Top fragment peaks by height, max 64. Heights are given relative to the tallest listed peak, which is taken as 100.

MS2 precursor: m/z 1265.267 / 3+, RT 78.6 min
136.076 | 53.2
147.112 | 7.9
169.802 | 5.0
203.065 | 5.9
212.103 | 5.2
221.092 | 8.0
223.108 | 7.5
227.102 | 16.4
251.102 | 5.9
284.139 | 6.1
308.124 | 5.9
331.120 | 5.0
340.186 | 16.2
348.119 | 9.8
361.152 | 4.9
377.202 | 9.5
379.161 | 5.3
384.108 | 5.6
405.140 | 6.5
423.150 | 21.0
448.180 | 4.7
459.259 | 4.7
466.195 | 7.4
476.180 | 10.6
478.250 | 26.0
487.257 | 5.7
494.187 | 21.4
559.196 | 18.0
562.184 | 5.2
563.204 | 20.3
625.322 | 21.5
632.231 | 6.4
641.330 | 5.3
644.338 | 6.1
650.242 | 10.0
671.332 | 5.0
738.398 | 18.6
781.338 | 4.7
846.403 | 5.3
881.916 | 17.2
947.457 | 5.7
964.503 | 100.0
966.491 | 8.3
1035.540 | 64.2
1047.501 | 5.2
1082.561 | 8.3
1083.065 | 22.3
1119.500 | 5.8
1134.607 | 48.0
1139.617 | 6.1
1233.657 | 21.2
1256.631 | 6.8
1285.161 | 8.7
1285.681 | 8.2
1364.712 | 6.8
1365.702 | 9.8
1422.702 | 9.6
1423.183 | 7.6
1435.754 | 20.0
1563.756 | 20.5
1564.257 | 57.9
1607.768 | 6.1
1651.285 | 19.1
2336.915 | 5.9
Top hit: DSYGASSPWC(+57.02)DYQLRPNFTIAMVVAPELFTTEK
ID confidence: almost certain, 99%
Modified residues: carbamidomethylation on C10 | Matched intensity: 77% | Bonds covered: 16 of 32 | From protein: Glycogen debranching enzyme (AGL, P35573) | Residues: 1364-1396 | Observed mass: 3792.779 Da | Residues whose order the peaks leave open: D1-S2, Y3-G4, P8-L14, R15-I20, P26-E27, T31-E32
Identified fragments: 147.112 [y1] | 377.202 [y3] | 478.250 [y4] | 625.322 [y5] | 738.398 [y6] | 964.503 [y8] | 1035.540 [y9] | 1134.607 [y10] | 1233.657 [y11] | 1364.712 [y12] | 1435.754 [y13] | 1082.561 [y19^2+] | 1563.756 [y26^2+] | 203.065 [b2] | 423.150 [b4] | 494.187 [b5] | 947.457 [y8-NH3] | 348.119 [b3-H2O] | 405.140 [b4-H2O] | 476.180 [b5-H2O] | 563.204 [b6-H2O] | 650.242 [b7-H2O] | 466.195 [a5] | 212.103 [int PN] | 221.092 [int YG] | 223.108 [int SY-CO] | 227.102 [int PE] | 251.102 [int SY] | 284.139 [int PW] | 308.124 [int SYG] | 340.186 [int PEL] | 379.161 [int SYGA] | 487.257 [int PELF] | 559.196 [int PWC(+57.02)D] | 644.338 [int PNFTIA] | 136.076 [immonium Y] | 1564.257 [y26^2+ M+1]

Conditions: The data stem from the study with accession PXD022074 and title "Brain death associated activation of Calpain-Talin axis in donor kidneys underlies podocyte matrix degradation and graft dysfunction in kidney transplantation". Material from Homo sapiens was analysed. Sample details: run type: fraction series; material: kidney cortex biopsy, pooled; fraction: gel slice 06. Digestion of the proteins employed trypsin. The experiment used Q Exactive HF as its mass spectrometer.